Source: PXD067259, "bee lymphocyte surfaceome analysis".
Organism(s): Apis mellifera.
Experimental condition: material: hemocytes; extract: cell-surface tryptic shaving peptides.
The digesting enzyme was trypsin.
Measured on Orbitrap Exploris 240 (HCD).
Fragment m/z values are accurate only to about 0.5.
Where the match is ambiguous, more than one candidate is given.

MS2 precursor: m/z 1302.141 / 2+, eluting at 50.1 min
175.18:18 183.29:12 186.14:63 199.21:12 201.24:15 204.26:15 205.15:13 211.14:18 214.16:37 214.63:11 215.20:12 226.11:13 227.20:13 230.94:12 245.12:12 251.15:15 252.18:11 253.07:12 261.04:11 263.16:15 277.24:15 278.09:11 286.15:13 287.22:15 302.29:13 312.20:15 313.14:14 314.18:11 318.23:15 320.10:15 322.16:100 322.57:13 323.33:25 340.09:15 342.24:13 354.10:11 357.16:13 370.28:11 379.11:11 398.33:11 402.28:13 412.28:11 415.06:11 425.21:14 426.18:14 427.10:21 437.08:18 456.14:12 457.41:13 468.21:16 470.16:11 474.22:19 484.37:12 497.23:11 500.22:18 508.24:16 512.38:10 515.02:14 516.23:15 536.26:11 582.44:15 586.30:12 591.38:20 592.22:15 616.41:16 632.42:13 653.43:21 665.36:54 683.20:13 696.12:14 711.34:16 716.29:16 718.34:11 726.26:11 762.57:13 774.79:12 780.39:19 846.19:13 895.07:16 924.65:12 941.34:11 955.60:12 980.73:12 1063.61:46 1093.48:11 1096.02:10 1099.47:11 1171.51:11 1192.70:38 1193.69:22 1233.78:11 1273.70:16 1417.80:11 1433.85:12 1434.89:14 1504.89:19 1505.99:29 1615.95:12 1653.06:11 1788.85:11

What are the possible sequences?
NVLSANTDHFAQIEGLIDEVDFR (almost certain)

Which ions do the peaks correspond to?
175.18	y1
322.16	y2
536.26	y4
665.36	y5
780.39	y6
1063.61	y9
1192.70	y10
653.43	y11^2+
1433.85	y12
1504.89	y13
1788.85	y15
895.07	y15^2+
214.16	b2
1099.47	b10
468.21	b5-NH3
186.14	a2
457.41	a5
1193.69	y10 13C

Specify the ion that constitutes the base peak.
The ion y2 accounts for m/z 322.16: the last 2 residues (FR), charge 1+.

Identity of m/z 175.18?
Identity of m/z 175.18: y1 - the last residue (R), charge 1+.

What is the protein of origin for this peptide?
Hypoxia up-regulated protein 1 (LOC551763, A0A7M7R7W3), residues 314 to 336.